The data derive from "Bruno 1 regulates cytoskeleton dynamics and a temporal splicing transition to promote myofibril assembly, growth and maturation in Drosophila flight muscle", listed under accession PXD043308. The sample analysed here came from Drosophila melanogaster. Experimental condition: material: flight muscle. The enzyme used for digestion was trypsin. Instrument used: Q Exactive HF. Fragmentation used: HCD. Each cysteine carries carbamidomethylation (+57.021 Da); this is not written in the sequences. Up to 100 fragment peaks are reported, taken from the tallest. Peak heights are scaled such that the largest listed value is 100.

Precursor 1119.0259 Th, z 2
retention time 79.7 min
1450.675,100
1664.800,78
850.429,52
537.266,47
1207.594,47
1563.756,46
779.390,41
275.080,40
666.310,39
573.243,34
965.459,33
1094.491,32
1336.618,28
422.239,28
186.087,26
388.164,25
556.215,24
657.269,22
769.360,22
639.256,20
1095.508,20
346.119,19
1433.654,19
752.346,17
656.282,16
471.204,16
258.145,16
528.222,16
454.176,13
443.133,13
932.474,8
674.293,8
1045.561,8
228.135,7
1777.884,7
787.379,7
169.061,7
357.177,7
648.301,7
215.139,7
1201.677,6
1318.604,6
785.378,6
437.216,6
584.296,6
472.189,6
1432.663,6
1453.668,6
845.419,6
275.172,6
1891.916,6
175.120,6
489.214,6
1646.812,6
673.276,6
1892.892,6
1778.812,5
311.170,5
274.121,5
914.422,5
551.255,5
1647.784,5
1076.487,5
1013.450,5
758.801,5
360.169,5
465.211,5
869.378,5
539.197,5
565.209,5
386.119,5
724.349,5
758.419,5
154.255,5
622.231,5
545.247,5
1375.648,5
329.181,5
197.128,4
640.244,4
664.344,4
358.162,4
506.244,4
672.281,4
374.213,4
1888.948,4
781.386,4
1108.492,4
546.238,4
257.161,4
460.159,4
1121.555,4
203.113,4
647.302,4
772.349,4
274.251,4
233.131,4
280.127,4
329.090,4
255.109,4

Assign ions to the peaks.
mz,ion
275.172,y2
422.239,y3
537.266,y4
666.310,y5
779.390,y6
850.429,y7
965.459,y8
1094.491,y9
1207.594,y10
1336.618,y11
1450.675,y12
1563.756,y13
1664.800,y14
1777.884,y15
1891.916,y16
186.087,b2
346.119,b3
460.159,b4
573.243,b5
674.293,b6
787.379,b7
257.161,y2-H2O
258.145,y2-NH3
648.301,y5-H2O
1076.487,y9-H2O
1318.604,y11-H2O
1432.663,y12-H2O
1433.654,y12-NH3
1646.812,y14-H2O
1647.784,y14-NH3
169.061,b2-NH3
329.090,b3-NH3
443.133,b4-NH3
556.215,b5-NH3
656.282,b6-H2O
657.269,b6-NH3
769.360,b7-H2O
1013.450,b9-NH3
545.247,a5
197.128,int. LT-H2O
215.139,int. LT
228.135,int. NL
275.080,int. CN
311.170,int. NLT-H2O
329.181,int. NLT
357.177,int. INE
358.162,int. LED
388.164,int. CNL
489.214,int. CNLT

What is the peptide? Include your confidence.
{"GQCNLTINELEDALEDFQK": 0.99}

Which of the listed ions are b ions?
b2, b3, b4, b5, b6 and b7.

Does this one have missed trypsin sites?
Missed sites: 0.